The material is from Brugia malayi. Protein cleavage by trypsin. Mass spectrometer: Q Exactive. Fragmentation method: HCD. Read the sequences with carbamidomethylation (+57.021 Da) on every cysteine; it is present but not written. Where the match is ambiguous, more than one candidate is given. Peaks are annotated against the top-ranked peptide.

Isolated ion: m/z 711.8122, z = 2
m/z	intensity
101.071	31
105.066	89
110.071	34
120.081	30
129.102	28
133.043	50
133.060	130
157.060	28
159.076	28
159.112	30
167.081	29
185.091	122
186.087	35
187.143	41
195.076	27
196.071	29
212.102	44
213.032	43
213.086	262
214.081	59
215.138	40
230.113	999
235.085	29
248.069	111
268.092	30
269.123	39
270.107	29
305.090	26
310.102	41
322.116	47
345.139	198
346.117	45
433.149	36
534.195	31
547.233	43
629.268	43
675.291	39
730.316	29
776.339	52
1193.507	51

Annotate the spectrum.
y(1) +N 133.06, y(2) +P 230.11, y(3) +D 345.14, y(7) 675.29, y(8) +T 776.34, b(2) +SC 248.07, b(3) +G 305.09, b(4) +Q 433.15, b(5) +T 534.20, b(12) 1193.51, y(2)-H2O 212.10, y(2)-NH3 213.09, b(6)-H2O 629.27, b(7)-H2O 730.32, int(TG) 159.08, int(GQ) 186.09, int(TL-CO) 187.14, int(TL) 215.14, int(CGQ) 346.12, immonium Q 101.07, immonium C(cam) 133.04

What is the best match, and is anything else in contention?
* SCGQTLTGSSVDPN 99%

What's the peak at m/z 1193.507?
m/z 1193.507 corresponds to b(12), i.e. the first 12 residues (SCGQTLTGSSVD), charge 1+.

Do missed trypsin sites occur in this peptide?
None were missed.

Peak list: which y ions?
y1, y2, y3, y7 and y8.